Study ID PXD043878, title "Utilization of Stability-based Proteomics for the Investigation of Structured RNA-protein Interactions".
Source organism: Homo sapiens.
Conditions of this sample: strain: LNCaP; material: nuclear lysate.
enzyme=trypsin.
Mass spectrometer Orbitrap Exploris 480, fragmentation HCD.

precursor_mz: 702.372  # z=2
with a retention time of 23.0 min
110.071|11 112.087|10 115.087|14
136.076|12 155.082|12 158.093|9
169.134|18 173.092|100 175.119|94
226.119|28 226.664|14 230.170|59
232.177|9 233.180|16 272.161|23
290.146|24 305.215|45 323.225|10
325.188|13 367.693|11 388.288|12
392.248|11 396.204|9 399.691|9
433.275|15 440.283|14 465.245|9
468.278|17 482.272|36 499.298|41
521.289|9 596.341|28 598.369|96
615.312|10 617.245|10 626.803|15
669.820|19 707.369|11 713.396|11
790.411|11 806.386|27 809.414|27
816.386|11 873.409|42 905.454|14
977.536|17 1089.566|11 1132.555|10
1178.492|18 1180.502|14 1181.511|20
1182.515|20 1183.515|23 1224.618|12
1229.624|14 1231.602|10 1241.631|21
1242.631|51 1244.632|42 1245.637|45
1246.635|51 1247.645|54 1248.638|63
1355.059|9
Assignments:
- y5, 598.37
- y1, 175.12
- tag ion, 305.22
- y4, 499.30
- y4-NH3, 482.27
- b4, 806.39
- b1, 433.28
- b5, 905.45
- b8, 1229.62
- int VPQ, 325.19
- y6, 713.40
- R-NH3 immonium, 112.09
- y1-NH3, 158.09
Peptide matches:
1) (+304.21)-QEEDVPQVR [99%]
Modified residues: a TMTpro tag on the N-terminus
Elemental formula: C53[13C]7H99N15[15N]2O21
Calculated mass: 1402.7377 Da
Explained intensity: 27%
Bond coverage: 5 of 8
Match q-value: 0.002
Species: Homo sapiens